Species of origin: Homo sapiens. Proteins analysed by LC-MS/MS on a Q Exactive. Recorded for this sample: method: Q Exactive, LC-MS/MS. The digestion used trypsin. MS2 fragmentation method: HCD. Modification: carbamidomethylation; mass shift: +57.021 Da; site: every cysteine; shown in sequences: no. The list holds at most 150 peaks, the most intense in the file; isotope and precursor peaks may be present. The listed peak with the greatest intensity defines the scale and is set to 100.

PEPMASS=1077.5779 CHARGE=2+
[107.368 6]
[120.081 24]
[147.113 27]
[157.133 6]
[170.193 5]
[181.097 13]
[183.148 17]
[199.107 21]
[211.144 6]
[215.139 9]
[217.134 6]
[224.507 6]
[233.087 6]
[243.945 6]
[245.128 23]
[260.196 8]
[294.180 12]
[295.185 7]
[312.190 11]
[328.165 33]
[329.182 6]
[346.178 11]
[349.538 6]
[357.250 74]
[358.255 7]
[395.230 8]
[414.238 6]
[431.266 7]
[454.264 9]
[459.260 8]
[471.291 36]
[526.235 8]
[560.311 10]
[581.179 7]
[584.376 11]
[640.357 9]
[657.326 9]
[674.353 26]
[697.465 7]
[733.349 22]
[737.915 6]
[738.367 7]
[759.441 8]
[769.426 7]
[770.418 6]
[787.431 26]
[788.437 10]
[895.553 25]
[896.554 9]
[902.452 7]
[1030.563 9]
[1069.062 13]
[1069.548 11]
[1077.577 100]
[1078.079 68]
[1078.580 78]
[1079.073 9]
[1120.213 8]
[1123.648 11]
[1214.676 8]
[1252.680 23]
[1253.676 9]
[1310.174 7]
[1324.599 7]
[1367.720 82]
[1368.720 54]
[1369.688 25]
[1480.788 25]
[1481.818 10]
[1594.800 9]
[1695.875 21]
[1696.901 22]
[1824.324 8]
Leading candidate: FPTLTNIN[Deamidated]ENNPTLLNPIK (0.99)
Elemental formula: C97H156N24O31; Calculated mass: 2153.1368 Da; Precursor mass error: +2.0 ppm; Matched intensity: 81%; Bond coverage: 15 of 18; Protein: NADH-ubiquinone oxidoreductase chain 5 (MT-ND5, P03915); Taxon: Homo sapiens; Measured neutral mass: 2153.141 Da; Order taken from the database: F1-P2, P12-T13
Peak identities:
* 120.08 = F immonium
* 147.11 = y1
* 181.10 = int. PT-18
* 183.15 = int. PI-28
* 199.11 = int. PT
* 211.14 = int. PI
* 215.14 = int. TL
* 217.13 = a2
* 245.13 = b2
* 260.20 = y2
* 294.18 = int. PTL-18
* 312.19 = int. PTL
* 328.17 = b3-18
* 329.18 = int. LTN
* 346.18 = b3
* 357.25 = y3
* 358.26 = y3+i
* 431.27 = a4
* 454.26 = y4-17
* 459.26 = b4
* 471.29 = y4
* 560.31 = b5
* 584.38 = y5
* 657.33 = b6-17
* 674.35 = b6
* 697.47 = y6
* 759.44 = a7
* 769.43 = b7-18
* 770.42 = b7-17
* 787.43 = b7
* 788.44 = b7+i
* 895.55 = y8
* 896.55 = y8+i
* 902.45 = b8
* 1069.06 = prec-17^2
* 1077.58 = prec^2
* 1078.08 = prec^2+i
* 1078.58 = prec^2+2i
* 1079.07 = prec^2+3i
* 1123.65 = y10
* 1252.68 = y11
* 1253.68 = y11+i
* 1367.72 = y12
* 1368.72 = y12+i
* 1480.79 = y13
* 1695.88 = y15